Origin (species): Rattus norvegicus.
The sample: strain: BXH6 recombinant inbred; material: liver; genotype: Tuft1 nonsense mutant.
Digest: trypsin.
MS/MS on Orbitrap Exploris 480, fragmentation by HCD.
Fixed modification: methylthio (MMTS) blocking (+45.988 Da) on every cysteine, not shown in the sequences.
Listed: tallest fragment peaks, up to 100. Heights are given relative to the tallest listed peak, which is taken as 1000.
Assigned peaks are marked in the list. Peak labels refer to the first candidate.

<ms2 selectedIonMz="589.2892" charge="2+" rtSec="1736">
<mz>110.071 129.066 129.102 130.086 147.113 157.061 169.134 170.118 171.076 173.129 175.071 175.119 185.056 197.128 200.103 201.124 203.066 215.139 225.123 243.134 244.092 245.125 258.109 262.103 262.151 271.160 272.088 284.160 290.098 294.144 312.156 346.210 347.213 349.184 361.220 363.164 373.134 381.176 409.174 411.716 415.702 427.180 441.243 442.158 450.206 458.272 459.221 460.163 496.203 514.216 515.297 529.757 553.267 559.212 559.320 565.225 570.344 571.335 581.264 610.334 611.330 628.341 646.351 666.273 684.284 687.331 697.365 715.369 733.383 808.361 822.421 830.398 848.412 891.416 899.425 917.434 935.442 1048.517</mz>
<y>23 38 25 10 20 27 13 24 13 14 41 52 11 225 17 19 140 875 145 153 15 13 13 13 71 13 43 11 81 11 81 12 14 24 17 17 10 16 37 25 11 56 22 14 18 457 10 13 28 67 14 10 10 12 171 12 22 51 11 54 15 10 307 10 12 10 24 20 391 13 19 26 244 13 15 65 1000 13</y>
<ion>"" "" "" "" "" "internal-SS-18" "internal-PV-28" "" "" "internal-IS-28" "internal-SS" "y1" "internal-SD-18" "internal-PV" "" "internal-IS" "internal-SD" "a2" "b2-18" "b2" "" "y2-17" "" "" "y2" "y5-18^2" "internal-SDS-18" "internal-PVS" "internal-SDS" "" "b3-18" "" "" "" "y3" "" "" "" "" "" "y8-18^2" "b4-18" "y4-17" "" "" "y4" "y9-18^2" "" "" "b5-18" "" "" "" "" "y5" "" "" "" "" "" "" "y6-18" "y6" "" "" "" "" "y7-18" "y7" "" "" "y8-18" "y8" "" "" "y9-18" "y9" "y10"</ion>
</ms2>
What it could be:
- EISDSSTPVSR (0.99)
Molecular formula: C47H80N14O21 | Mass error: +1.4 ppm | Bond coverage: 10 of 10 | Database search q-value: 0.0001 | Precursor neutral mass: 1176.564 Da